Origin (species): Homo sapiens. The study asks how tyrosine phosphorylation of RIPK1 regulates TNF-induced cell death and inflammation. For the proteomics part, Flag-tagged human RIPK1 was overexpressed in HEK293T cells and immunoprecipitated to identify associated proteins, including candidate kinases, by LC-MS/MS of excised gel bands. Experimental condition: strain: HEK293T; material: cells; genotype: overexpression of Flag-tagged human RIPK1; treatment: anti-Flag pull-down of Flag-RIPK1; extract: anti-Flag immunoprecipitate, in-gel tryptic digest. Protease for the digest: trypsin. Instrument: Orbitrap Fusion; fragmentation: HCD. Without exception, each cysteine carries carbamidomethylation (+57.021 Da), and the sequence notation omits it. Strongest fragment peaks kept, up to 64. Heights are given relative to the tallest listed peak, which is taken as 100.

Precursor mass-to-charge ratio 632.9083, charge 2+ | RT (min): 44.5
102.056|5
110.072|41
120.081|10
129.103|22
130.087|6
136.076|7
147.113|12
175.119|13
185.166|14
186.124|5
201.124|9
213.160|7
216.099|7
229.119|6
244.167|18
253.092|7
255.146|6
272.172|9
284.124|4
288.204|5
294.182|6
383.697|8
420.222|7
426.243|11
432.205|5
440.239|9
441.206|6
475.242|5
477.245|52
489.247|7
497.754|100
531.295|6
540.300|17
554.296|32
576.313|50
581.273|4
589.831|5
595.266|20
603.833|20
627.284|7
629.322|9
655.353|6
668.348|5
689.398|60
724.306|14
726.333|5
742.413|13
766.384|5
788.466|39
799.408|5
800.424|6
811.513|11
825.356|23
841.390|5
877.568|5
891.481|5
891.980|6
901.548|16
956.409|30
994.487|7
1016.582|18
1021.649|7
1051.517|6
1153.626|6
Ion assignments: 129.10 is y1-H2O, 130.09 is y1-NH3, 147.11 is y1, 244.17 is y2, 255.15 is b3-H2O, 811.51 is b8, 1021.65 is b10
Match: KSGVVLLNPIPK - fairly high, 90%
PTMs: none
Chemical formula: C59H105N15O15
Calculated mass: 1263.7915 Da
Precursor mass error: +8.4 ppm
Intensity explained: 9%
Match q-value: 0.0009
Source protein: Tyrosine-protein kinase Fer (FER, P16591)
Position in protein: 541-552
Species: Homo sapiens
Observed mass: 1263.802 Da
Order taken from the database: K1-N8, P9-I10
Looks chimeric with: SGNRPDVDDITEYCPR [z=3] - 175.12 is y1, 272.17 is y2, 432.21 is y3, 595.27 is y4, 627.28 is b6, 724.31 is y5, 825.36 is y6, 956.41 is b9